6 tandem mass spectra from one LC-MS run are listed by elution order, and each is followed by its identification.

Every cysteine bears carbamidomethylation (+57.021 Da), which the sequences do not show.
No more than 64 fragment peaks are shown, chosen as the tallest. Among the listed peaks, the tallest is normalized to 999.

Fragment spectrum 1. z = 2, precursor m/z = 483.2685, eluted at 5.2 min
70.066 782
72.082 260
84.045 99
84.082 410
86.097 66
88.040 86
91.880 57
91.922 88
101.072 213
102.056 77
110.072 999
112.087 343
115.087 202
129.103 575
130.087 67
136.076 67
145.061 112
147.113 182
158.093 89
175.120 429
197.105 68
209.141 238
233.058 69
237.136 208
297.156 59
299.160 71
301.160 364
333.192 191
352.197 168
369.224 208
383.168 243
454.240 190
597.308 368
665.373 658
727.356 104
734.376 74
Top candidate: SGRPAQPPR - firm
Modifications: none
Theoretical neutral mass: 964.5203 Da
Error: +2.3 ppm
Ions assigned: 70.066 -> imm. P | 665.373 -> y6 | 175.120 -> y1 | 597.308 -> b6 | 301.160 -> b3 | 112.087 -> imm. R-NH3 | 101.072 -> imm. Q | 369.224 -> y3 | 333.192 -> y6(2+) | 352.197 -> y3-NH3 | 145.061 -> b2 | 84.045 -> imm. Q-NH3 | 158.093 -> y1-NH3 | 299.160 -> b6(2+) | 297.156 -> int PAQ

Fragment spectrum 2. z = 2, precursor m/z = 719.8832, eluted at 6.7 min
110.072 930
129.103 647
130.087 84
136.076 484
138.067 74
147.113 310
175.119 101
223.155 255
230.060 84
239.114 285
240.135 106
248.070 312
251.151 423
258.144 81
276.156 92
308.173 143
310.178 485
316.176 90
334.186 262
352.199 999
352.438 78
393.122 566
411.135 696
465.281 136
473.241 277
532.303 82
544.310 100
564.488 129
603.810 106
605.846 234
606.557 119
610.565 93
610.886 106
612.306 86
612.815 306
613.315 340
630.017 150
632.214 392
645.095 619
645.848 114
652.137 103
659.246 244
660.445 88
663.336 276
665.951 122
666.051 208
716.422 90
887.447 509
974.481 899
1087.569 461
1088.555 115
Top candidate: ITHLSPEEQKEK - firm
Modifications: none
Theoretical neutral mass: 1437.7464 Da
Error: +3.8 ppm
Ions assigned: 352.199 -> b3 | 110.072 -> imm. H | 974.481 -> y8 | 129.103 -> y1-H2O | 887.447 -> y7 | 1087.569 -> y9 | 613.315 -> y10(2+) iso1 | 147.113 -> y1 | 612.815 -> y10(2+) | 663.336 -> y11(2+) | 334.186 -> b3-H2O | 465.281 -> b4 | 603.810 -> y10-H2O(2+) | 276.156 -> y2 | 130.087 -> y1-NH3 | 532.303 -> y4 | 258.144 -> y2-H2O

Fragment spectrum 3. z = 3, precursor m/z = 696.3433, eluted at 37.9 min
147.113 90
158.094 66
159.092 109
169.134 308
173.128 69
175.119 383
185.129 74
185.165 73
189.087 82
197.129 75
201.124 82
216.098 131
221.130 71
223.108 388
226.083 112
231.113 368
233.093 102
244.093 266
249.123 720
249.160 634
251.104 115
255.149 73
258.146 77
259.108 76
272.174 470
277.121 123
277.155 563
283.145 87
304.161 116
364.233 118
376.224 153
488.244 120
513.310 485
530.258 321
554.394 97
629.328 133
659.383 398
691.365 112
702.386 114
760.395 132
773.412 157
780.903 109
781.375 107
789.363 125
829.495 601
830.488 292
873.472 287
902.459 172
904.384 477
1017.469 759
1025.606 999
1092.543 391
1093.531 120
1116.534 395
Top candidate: EFYSYENEPVGIENLKR - good
Modifications: none
Theoretical neutral mass: 2086.0007 Da
Error: +3.5 ppm
Ions assigned: 1025.606 -> y9 | 249.123 -> a2 | 829.495 -> y7 | 513.310 -> y9(2+) | 659.383 -> y5 | 175.119 -> y1 | 277.121 -> b2 | 780.903 -> y13(2+) | 259.108 -> b2-H2O | 158.094 -> y1-NH3

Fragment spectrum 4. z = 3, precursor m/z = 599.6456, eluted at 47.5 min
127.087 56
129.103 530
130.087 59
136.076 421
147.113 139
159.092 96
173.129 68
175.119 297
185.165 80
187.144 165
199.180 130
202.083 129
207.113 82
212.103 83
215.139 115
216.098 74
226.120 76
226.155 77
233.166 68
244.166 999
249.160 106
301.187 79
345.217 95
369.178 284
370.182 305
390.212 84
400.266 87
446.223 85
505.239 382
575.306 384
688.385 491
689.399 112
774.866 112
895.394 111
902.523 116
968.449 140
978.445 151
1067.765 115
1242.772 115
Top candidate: SNFRDFQTLLTETPK - firm
Modifications: none
Theoretical neutral mass: 1795.9105 Da
Error: +2.5 ppm
Ions assigned: 244.166 -> y2 | 129.103 -> y1-H2O | 688.385 -> y6 | 575.306 -> y5 | 978.445 -> b8-H2O | 147.113 -> y1 | 202.083 -> b2 | 902.523 -> y8 | 895.394 -> b7 | 345.217 -> y3 | 226.155 -> y2-H2O | 130.087 -> y1-NH3

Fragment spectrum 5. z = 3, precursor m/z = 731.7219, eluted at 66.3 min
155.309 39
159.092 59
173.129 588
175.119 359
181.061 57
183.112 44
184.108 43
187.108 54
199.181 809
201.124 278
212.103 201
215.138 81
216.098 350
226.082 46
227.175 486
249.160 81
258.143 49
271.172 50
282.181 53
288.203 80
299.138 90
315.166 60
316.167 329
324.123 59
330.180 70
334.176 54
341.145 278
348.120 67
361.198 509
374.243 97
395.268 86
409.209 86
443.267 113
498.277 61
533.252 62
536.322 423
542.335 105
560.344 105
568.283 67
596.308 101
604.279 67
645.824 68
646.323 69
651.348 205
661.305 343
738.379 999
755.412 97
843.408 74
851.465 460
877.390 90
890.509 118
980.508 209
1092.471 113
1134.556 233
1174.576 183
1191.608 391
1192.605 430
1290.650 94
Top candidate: LIFSVISQNPNELSDFTLR - firm
Modifications: none
Theoretical neutral mass: 2192.1477 Da
Error: -1.8 ppm
Ions assigned: 738.379 -> y6 | 199.181 -> a2 | 173.129 -> int IS-CO | 227.175 -> b2 | 851.465 -> y7 | 1192.605 -> y10 iso1 | 536.322 -> y4 | 1191.608 -> y10 | 175.119 -> y1 | 216.098 -> int SQ | 316.167 -> int FSV-H2O | 201.124 -> int IS | 341.145 -> int PNE | 980.508 -> y8 | 651.348 -> y5 | 212.103 -> int NP | 1174.576 -> y10-NH3 | 443.267 -> b4-H2O | 560.344 -> b5 | 542.335 -> b5-H2O | 596.308 -> y10(2+) | 374.243 -> b3 | 215.138 -> int TL | 288.203 -> y2 | 334.176 -> int FSV | 187.108 -> int SV | 271.172 -> y2-NH3 | 183.112 -> int IS-H2O | 184.108 -> int NP-CO

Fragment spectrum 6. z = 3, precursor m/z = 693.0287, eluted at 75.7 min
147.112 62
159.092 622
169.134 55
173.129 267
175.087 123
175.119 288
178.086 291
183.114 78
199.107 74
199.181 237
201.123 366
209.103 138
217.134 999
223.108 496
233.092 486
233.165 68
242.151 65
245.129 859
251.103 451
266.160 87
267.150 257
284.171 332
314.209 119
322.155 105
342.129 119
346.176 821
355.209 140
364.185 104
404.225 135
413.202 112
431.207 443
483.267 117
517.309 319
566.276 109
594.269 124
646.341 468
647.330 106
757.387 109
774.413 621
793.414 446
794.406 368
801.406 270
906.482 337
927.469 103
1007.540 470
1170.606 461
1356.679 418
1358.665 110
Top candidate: YSLLPFWYTLFYQAHK - firm
Modifications: none
Theoretical neutral mass: 2076.0509 Da
Error: +6.4 ppm
Ions assigned: 217.134 -> int PF-CO | 245.129 -> int PF | 346.176 -> b3-H2O | 159.092 -> imm. W | 223.108 -> a2 | 233.092 -> b2-H2O | 1007.540 -> y8 | 646.341 -> y5 | 1170.606 -> y9 | 251.103 -> b2 | 793.414 -> y6 | 431.207 -> int PFW | 1356.679 -> y10 | 201.123 -> int SL | 906.482 -> y7 | 284.171 -> y2 | 173.129 -> int SL-CO | 267.150 -> y2-NH3 | 355.209 -> y3 | 209.103 -> int AH | 594.269 -> int PFWY | 314.209 -> int SLL | 483.267 -> y4 | 364.185 -> b3 | 266.160 -> y2-H2O | 183.114 -> int SL-H2O | 147.112 -> y1

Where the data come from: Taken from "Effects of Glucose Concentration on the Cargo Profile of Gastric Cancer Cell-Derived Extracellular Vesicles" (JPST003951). The sample was taken from Mus musculus. Conditions of this sample: strain: GAN-KP gastric cancer cells; material: extracellular vesicles from conditioned medium. Digestion: trypsin. The instrument in this experiment was Q Exactive.